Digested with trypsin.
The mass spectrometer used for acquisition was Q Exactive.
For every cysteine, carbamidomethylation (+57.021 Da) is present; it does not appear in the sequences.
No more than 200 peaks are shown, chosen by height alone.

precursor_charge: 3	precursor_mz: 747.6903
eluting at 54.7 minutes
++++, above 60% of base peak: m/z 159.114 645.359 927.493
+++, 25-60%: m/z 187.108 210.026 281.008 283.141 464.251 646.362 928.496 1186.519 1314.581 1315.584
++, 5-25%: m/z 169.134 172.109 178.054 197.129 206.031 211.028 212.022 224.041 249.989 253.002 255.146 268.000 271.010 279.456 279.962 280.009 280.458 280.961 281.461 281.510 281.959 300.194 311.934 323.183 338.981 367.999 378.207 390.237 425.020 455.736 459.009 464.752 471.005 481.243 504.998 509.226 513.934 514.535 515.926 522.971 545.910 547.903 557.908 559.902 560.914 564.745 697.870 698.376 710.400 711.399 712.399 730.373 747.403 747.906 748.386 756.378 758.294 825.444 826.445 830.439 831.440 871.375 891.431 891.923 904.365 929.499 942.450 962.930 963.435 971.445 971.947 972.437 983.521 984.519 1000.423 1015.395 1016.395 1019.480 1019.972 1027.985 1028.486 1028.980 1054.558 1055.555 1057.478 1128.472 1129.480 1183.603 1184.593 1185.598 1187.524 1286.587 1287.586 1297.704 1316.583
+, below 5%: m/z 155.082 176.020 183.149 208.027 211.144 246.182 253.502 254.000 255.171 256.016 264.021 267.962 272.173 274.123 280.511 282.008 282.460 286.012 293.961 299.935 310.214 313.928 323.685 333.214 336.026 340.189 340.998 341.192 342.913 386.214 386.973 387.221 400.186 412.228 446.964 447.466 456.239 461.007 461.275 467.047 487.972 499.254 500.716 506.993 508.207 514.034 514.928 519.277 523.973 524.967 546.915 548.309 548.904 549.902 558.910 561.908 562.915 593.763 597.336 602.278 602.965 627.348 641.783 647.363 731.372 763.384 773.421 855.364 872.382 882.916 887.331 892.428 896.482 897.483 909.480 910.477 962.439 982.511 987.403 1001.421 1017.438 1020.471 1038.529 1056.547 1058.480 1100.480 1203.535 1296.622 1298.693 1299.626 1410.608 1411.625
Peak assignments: y2 at 246.182, y3 at 333.214, y4 at 390.237, y5 at 461.275, y6 at 548.309, y7 at 645.359, y7^2 at 323.183, y8 at 773.421, y9 at 830.439, y10 at 927.493, y10^2 at 464.251, y11 at 1055.555, y12 at 1184.593, y13 at 1299.626, y17^2 at 891.431, y18^2 at 971.445, y19^2 at 1027.985, b2 at 187.108, b3 at 300.194, b6 at 730.373, b8 at 942.450, b9 at 1057.478, b10 at 1186.519, b10^2 at 593.763, b11 at 1314.581, y7-H2O at 627.348, y8-H2O^2 at 378.207, y10-H2O at 909.480, y10-NH3^2 at 455.736, y11-NH3 at 1038.529, y11-H2O^2 at 519.277, y17-NH3^2 at 882.916, y18-H2O^2 at 962.439, y18-NH3^2 at 962.930, y19-NH3^2 at 1019.480, a2 at 159.114, a11 at 1286.587, internal PG at 155.082, internal IC at 274.123, internal QPG at 283.141, internal PSAGS at 400.186, internal PSAGSV at 499.254, y7^2 M+1 at 323.685, y10-NH3^2 M+1 at 456.239, y10^2 M+1 at 464.752, y7 M+1 at 646.362, y7 M+2 at 647.363, b6 M+1 at 731.372, y9 M+1 at 831.440, y10 M+1 at 928.496, y10 M+2 at 929.499, y18-NH3^2 M+1 at 963.435, y18^2 M+1 at 971.947, y19^2 M+1 at 1028.486, y19^2 M+2 at 1028.980, b9 M+1 at 1058.480, y12 M+1 at 1185.598, b10 M+1 at 1187.524, a11 M+1 at 1287.586, b11 M+1 at 1315.584, b11 M+2 at 1316.583
Candidates:
#1 SVICNRPDDEQPGQPSAGSVK | 99%
PTMs: only the fixed ones
Formula: C91H149N29O35S
Mass error: -0.0 ppm
Explained intensity: 50%
Neutral mass: 2240.049 Da
Likely interfering peptide: VPIEASANPQVNPR (2+), giving b2 at 197.129, y2 at 272.173, b3 at 310.214, y3 at 386.214, y6 at 710.400, y9 at 982.511